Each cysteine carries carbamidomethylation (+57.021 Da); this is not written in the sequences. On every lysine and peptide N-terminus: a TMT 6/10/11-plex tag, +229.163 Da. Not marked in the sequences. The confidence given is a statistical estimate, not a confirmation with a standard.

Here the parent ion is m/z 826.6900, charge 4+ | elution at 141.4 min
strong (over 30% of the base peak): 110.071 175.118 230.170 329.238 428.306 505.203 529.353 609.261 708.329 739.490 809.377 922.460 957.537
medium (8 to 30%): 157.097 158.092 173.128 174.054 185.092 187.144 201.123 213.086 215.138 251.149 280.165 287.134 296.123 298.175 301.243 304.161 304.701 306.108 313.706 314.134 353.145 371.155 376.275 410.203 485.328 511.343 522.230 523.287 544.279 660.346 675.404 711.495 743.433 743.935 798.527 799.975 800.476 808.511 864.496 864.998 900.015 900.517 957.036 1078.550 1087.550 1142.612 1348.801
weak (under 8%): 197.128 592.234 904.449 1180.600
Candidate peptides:
1. VVTPLSPPTNLHLEANPDTGVLTVSW[Dioxidation]ER (0.90)
Calculated monoisotopic mass: 3302.7350 Da
Error: -1.2 ppm
Cleavages seen: 18 of 27
Source protein: Fibronectin (Fn1, P11276)
Precursor neutral mass: 3302.731 Da
Residues the ladder does not order: P4-L5, S6-L11, P17-T19, G20-V21
Peak labels: 175.118 y1 +R, 304.161 y2 +E, 522.230 y3 +W[Dioxidation], 609.261 y4 +S, 708.329 y5 +V, 809.377 y6 +T, 922.460 y7 +L, 1078.550 y9 +GV, 329.238 b1 +V, 428.306 b2 +V, 529.353 b3 +T, 739.490 b5 +PL, 1348.801 b11, 743.433 b12^2 +H, 799.975 b13^2 +L, 864.496 b14^2 +E, 900.015 b15^2 +A, 957.036 b16^2 +N, 158.092 y1-NH3, 287.134 y2-NH3, 505.203 y3-NH3, 592.234 y4-NH3, 904.449 y7-H2O, 511.343 b3-H2O, 808.511 b6-H2O, 301.243 a1, 711.495 a5, 157.097 int GV, 173.128 int VT-CO, 185.092 int SP, 187.144 int LT-CO, 197.128 int LT-H2O, 201.123 int VT, 213.086 int PD, 215.138 int LT, 251.149 int LH, 280.165 int VTP-H2O, 296.123 int PDT-H2O, 298.175 int VTP, 306.108 int SW[Dioxidation], 314.134 int PDT, 371.155 int PDTG, 410.203 int PPTN, 523.287 int PPTNL, 660.346 int PPTNLH, 110.071 imm H, 230.170 cleaved tag, 743.935 b12^2 isotope, 800.476 b13^2 isotope, 864.998 b14^2 isotope, 900.517 b15^2 isotope, 957.537 b16^2 isotope

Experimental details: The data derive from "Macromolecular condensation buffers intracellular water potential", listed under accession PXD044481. Biological source: Mus musculus. Experimental condition: material: primary lung fibroblasts; tmt channels: control, hypoosmotic, hyperosmotic, low temperature, high temperature (duplicates) mixed in one run. The digest was prepared with trypsin. Fragmentation by HCD; spectra measured on Q Exactive.